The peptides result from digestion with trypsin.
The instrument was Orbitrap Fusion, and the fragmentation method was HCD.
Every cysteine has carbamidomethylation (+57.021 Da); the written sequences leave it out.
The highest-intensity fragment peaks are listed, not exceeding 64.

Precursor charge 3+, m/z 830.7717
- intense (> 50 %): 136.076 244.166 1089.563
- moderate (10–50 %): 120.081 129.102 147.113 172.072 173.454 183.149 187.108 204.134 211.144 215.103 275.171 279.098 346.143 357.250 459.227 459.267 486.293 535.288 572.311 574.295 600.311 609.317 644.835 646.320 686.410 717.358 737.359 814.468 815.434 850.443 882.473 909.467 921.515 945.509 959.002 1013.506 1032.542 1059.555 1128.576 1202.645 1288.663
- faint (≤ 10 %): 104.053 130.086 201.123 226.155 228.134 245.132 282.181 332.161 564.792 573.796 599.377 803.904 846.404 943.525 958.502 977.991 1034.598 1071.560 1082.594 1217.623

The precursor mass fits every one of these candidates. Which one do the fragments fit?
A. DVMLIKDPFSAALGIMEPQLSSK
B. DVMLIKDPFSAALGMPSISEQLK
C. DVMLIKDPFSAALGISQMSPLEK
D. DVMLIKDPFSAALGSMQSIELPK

Best fit: D

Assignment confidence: 0.99
Ion assignments: 104.053 -> M immonium, 120.081 -> F immonium, 129.102 -> y1-H2O, 130.086 -> y1-NH3, 147.113 -> y1, 183.149 -> int. LP-CO, 187.108 -> a2, 201.123 -> int. SI, 211.144 -> int. LP, 215.103 -> b2, 226.155 -> y2-H2O, 244.166 -> y2, 245.132 -> int. ML, 332.161 -> int. PFS, 346.143 -> b3, 357.250 -> y3, 459.227 -> b4, 486.293 -> y4, 564.792 -> b10-H2O(2+), 572.311 -> b5, 573.796 -> b10(2+), 599.377 -> y5, 600.311 -> b11-H2O(2+), 609.317 -> b11(2+), 644.835 -> b12(2+), 686.410 -> y6, 814.468 -> y7, 815.434 -> b7, 945.509 -> y8, 1032.542 -> y9, 1059.555 -> b9, 1071.560 -> y10-H2O, 1089.563 -> y10, 1128.576 -> b10-H2O, 1202.645 -> y11, 1217.623 -> b11, 1288.663 -> b12